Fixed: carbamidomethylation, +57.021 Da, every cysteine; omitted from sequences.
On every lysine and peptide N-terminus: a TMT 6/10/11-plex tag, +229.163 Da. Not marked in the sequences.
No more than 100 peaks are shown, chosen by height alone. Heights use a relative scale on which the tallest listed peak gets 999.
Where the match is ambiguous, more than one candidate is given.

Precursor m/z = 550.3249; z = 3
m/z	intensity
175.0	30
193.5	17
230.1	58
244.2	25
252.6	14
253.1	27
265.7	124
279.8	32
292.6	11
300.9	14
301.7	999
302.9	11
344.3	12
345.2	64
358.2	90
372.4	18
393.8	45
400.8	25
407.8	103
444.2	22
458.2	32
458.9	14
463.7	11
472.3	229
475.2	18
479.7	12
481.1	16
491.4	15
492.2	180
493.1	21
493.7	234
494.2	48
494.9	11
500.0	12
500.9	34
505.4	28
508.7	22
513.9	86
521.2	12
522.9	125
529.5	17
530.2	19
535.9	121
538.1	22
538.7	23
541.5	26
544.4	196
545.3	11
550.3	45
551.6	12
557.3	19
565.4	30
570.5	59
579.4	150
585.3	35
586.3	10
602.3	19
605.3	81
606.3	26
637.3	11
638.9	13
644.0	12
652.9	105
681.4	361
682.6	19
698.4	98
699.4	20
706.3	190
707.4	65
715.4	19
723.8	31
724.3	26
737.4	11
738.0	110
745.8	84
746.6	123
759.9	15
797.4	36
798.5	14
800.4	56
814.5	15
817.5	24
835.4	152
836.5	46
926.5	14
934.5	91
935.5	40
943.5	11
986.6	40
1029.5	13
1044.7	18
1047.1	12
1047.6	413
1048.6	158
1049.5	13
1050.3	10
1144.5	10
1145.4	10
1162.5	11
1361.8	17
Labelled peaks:
  175.0 y1
  345.2 y3
  492.2 y4
  605.3 y5
  706.3 y6
  835.4 y7
  934.5 y8
  1047.6 y9
  244.2 b2++
  301.7 b3++
  407.8 b5++
  472.3 b6++
  522.9 b7++
  579.4 b8++
  652.9 b9++
  681.4 b10++
  738.0 b11++
  585.3 b3-NH3
  698.4 b4-NH3
  797.4 b5-NH3
  513.9 b7-H2O++
  570.5 b8-H2O++
  358.2 a1 or b4++
  544.4 precursor-H2O+++
  493.1 y4 M+1
  586.3 b3-NH3 M+1
  606.3 y5 M+1
  699.4 b4-NH3 M+1
  707.4 y6 M+1
  798.5 b5-NH3 M+1
  836.5 y7 M+1
  935.5 y8 M+1
  1048.6 y9 M+1
Rank 1: RTDIVETLFGIR
Confidence: 0.99
Other candidates: n/a
Modified residues: only the fixed ones | Formula: C71[13C]4H126N19[15N]O21 | Theoretical neutral mass: 1647.9511 Da | Bonds covered: 10 of 11 | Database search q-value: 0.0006 | Protein: Galactose/methyl galactoside import ATP-binding protein MglA (mglA, Q8X5D9) | Location: 302-313

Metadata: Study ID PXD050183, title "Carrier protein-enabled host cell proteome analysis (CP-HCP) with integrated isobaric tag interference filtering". Sample organism: Escherichia coli. Conditions of this sample: strain: DH5-alpha; material: cell lysate digest; medium: LB broth. Proteins were subjected to digestion with trypsin. MS/MS on Orbitrap Fusion, fragmentation by CID. Expect fragment mass errors of up to 0.5 m/z.